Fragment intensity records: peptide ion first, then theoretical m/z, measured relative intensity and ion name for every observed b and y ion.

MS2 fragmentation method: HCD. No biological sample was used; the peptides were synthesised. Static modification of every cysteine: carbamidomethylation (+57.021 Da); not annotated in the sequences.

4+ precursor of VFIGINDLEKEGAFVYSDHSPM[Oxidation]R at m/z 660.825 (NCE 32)
175.119 90 y1, 247.144 999 b2, 322.154 110 y2, 379.666 40 y6 2+, 419.207 150 y3, 423.182 100 y7 2+, 504.714 210 y8 2+, 506.239 250 y4, 547.256 60 y14 3+, 554.248 120 y9 2+
627.782 60 y10 2+, 643.298 350 y5, 691.812 70 y12 2+, 704.321 200 y18 3+, 742.016 50 y19 3+, 756.333 130 y13 2+, 758.325 100 y6, 761.023 919 y20 3+, 798.718 579 y21 3+, 820.380 210 y14 2+
845.357 300 y7, 847.741 70 y22 3+, 884.902 180 y15 2+, 998.957 90 y17 2+, 1008.420 300 y8, 1055.979 170 y18 2+, 1107.489 70 y9, 1141.031 80 y20 2+, 1254.557 60 y10, 1386.726 50 b13

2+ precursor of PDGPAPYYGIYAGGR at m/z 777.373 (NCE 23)
175.119 20 y1, 213.087 160 b2, 232.140 20 y2, 270.108 260 b3, 289.162 110 y3, 360.199 110 y4, 367.161 50 b4, 438.198 999 b5, 523.262 200 y5, 535.251 40 b6
558.777 410 y10 2+, 594.296 50 y11 2+, 636.346 40 y6, 642.822 180 y12 2+, 671.333 649 y13 2+, 693.368 300 y7, 698.314 110 b7, 728.846 90 y14 2+, 856.431 190 y8, 861.378 90 b8
918.399 10 b9, 1019.495 60 y9, 1031.483 50 b10, 1116.547 939 y10, 1187.584 60 y11, 1194.547 20 b11, 1265.584 20 b12, 1284.637 60 y12, 1341.659 80 y13, 1456.686 30 y14

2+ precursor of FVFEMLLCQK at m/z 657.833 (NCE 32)
147.113 90 y1, 247.144 500 b2, 275.171 80 y2, 394.213 70 b3, 396.709 10 y6 2+, 435.202 480 y3, 523.255 60 b4, 534.764 30 y8 2+, 548.286 340 y4, 654.296 20 b5
661.370 270 y5, 767.380 30 b6, 792.411 440 y6, 921.453 330 y7, 1068.522 999 y8, 1167.590 50 y9